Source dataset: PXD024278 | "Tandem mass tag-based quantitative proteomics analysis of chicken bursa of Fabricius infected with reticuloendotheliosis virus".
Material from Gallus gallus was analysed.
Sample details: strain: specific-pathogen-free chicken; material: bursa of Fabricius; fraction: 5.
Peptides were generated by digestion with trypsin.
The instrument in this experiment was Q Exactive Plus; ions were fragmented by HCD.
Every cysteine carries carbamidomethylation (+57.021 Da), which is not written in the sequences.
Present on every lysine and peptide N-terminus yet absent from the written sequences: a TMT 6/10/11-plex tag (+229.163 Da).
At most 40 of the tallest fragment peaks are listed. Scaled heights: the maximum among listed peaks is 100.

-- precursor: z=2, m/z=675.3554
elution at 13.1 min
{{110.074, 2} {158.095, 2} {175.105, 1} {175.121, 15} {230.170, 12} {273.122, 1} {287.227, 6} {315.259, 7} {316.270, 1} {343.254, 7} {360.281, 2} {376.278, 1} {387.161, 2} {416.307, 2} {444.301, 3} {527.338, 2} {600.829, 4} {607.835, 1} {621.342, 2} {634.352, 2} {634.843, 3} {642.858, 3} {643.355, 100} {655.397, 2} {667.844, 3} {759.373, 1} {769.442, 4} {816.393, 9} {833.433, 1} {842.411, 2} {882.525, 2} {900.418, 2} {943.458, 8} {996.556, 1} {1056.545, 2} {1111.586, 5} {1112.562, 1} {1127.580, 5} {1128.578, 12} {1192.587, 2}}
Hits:
- LTM(+15.99)QNLNDR (50%)
- ITM(+15.99)QNLNDR (50%)
The sequence fits with Ile and with Leu.
Observed mass: 1348.696 Da
What each peak is for the leading candidate:
230.170 → intact tag
273.122 → y2-NH3
315.259 → a1
343.254 → b1
387.161 → y3-NH3
416.307 → a2
444.301 → b2
527.338 → b3-CH4SO
643.355 → precursor-CH4SO^2
655.397 → b4-CH4SO
759.373 → y6
769.442 → b5-CH4SO
833.433 → b5
842.411 → y7-CH4SO
882.525 → b6-CH4SO
943.458 → y8-CH4SO
1111.586 → b8-CH4SO